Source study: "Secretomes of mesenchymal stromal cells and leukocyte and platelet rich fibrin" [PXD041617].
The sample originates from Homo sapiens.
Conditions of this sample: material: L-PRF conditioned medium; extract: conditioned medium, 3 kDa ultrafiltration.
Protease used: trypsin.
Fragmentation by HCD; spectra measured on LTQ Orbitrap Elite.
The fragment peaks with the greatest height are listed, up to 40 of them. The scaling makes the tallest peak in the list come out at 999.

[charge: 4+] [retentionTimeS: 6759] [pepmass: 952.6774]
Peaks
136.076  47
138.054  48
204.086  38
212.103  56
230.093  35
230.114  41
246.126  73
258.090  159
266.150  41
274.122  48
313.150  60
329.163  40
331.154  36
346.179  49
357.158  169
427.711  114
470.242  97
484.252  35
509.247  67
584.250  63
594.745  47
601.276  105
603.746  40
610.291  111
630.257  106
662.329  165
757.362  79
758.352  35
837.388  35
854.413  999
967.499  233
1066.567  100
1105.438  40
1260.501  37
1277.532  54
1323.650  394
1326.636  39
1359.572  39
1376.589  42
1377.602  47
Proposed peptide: C(+57.02)LGNGVSC(+57.02)QETAVTQTYGGNSNGEPC(+57.02)VLPFTYNGR
Conf.: fairly confident
Mods: carbamidomethylation on C1, carbamidomethylation on C8 and carbamidomethylation on C26
Calculated mass: 3806.6723 Da
Precursor error: +2.1 ppm
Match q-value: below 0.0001
Precursor neutral mass: 3806.680 Da
Termini: one end was not made by the enzyme
Order not shown by the fragments: C1-L2, G3-V6, S7-E10, T11-A12, T14-E24, P25-C26, N33-R35
Labelled peaks:
| m/z | ion |
|---|---|
| 136.076 | immonium Y |
| 212.103 | int TQ-H2O |
| 230.114 | int TQ |
| 246.126 | a2 |
| 258.090 | int PC(+57.02) |
| 274.122 | b2 |
| 346.179 | y3 |
| 357.158 | int PC(+57.02)V |
| 427.711 | y7^2 |
| 470.242 | int PC(+57.02)VL |
| 484.252 | y8^2 |
| 509.247 | y4 |
| 584.250 | b6-NH3 |
| 601.276 | b6 |
| 610.291 | y5 |
| 662.329 | y11^2 |
| 757.362 | y6 |
| 837.388 | y7-NH3 |
| 854.413 | y7 |
| 967.499 | y8 |
| 1066.567 | y9 |
| 1105.438 | b10 |
| 1260.501 | b12-NH3 |
| 1277.532 | b12 |
| 1323.650 | y11 |
| 1359.572 | b13-NH3 |
| 1376.589 | b13 |
| 1377.602 | b13 M+1 |